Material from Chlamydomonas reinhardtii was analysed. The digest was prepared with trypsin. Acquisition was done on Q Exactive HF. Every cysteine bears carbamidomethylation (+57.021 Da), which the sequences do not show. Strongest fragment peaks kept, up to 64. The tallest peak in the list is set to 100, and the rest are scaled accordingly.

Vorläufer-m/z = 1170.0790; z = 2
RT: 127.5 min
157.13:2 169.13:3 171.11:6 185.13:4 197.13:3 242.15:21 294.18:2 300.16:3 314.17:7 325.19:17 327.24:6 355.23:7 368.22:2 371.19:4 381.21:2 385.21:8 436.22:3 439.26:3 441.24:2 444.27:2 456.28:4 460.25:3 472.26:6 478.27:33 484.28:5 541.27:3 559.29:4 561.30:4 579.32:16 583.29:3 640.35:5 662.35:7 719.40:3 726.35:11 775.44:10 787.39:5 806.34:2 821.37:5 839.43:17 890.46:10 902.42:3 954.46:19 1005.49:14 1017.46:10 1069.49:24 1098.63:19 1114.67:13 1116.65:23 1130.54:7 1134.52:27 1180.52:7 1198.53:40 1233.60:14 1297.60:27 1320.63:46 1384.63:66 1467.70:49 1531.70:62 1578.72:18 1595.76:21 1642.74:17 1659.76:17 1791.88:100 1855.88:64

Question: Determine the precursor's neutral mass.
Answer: By the relation M = (m/z − 1.00728) × 2, M is 2338.143 Da.

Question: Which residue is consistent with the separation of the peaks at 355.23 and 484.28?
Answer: The spacing comes out at 129.05. That corresponds to glutamate (E), residue mass 129.04.

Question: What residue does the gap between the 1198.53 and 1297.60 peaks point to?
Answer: gap=99.07; residue=valine (V); residue mass=99.07

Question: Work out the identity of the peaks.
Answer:
| m/z | ion |
|---|---|
| 294.18 | y2 |
| 381.21 | y3 |
| 478.27 | y4 |
| 579.32 | y5 |
| 726.35 | y6 |
| 839.43 | y7 |
| 954.46 | y8 |
| 1069.49 | y9 |
| 1198.53 | y10 |
| 1297.60 | y11 |
| 1384.63 | y12 |
| 1531.70 | y13 |
| 1659.76 | y14 |
| 1855.88 | y16 |
| 171.11 | b2 |
| 242.15 | b3 |
| 355.23 | b4 |
| 484.28 | b5 |
| 460.25 | y4-H2O |
| 561.30 | y5-H2O |
| 662.35 | y6-CH4SO |
| 775.44 | y7-CH4SO |
| 890.46 | y8-CH4SO |
| 1005.49 | y9-CH4SO |
| 1180.52 | y10-H2O |
| 1233.60 | y11-CH4SO |
| 1320.63 | y12-CH4SO |
| 1467.70 | y13-CH4SO |
| 1595.76 | y14-CH4SO |
| 1642.74 | y14-NH3 |
| 1791.88 | y16-CH4SO |
| 327.24 | a4 |
| 456.28 | a5 |
| 157.13 | int. AL-CO |
| 169.13 | int. PV-CO |
| 185.13 | int. AL |
| 197.13 | int. PV |
| 314.17 | int. ALE |
| 325.19 | int. PVQ |
| 439.26 | int. LEPV |
| 472.26 | int. PVQF |
| 559.29 | int. PVQFS |

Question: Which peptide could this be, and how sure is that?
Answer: AVALEPVQFSVEDDLM(ox)TPSFK, probability 99%

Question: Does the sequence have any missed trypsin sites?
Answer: Count: 0.

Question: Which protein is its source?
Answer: Long-chain-fatty-acid--CoA ligase (CHLRE_13g566650v5, A0A2K3CZB0), residues 635 to 655.